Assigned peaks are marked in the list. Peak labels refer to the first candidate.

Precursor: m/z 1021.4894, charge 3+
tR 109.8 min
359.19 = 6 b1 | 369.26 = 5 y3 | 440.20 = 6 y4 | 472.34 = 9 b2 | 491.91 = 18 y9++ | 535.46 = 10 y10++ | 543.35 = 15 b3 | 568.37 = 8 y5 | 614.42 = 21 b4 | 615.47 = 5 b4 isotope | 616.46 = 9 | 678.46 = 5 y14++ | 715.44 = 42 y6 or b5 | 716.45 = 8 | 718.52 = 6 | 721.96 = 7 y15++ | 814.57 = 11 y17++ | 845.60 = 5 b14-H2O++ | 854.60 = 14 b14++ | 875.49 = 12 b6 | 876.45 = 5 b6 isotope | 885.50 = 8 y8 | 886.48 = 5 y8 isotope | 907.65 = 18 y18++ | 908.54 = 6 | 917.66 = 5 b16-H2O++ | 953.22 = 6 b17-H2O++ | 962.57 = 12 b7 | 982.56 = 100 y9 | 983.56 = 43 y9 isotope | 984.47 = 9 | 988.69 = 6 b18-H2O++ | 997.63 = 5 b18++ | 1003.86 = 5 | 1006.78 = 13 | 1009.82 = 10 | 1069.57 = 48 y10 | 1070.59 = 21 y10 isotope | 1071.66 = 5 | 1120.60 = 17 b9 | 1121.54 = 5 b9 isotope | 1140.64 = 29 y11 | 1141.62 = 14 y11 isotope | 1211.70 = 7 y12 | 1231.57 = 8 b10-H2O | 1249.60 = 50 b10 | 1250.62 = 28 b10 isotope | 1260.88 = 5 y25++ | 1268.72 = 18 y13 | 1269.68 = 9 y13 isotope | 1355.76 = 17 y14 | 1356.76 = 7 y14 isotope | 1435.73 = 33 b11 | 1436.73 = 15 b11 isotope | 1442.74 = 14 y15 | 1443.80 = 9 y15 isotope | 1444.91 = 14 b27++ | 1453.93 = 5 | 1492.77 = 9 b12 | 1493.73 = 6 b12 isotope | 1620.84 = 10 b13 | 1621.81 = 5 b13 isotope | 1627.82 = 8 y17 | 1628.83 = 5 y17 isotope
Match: [TMT6plex]-EIAATC[Carbamidomethyl]SGTEWGQSSGAASPGLFQAGHR [0.99]
Modified residues: a TMT 6/10/11-plex tag on the N-terminus and carbamidomethylation on C6; Matched intensity: 91%; Bond coverage: 22 of 27; Protein: Protein numb homolog (NUMB, P49757); Residues: 407-434; Protein's organism: Homo sapiens; Stretches of unproven order: T5-C6, G8-T9, G21-F23, G26-H27

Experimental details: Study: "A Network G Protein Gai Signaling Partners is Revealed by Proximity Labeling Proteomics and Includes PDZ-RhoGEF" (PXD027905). In terms of species, the sample is from Homo sapiens. Protein digestion was performed with trypsin. Which instrument and fragmentation? Orbitrap Fusion and CID. Expect fragment mass errors of up to 0.5 m/z.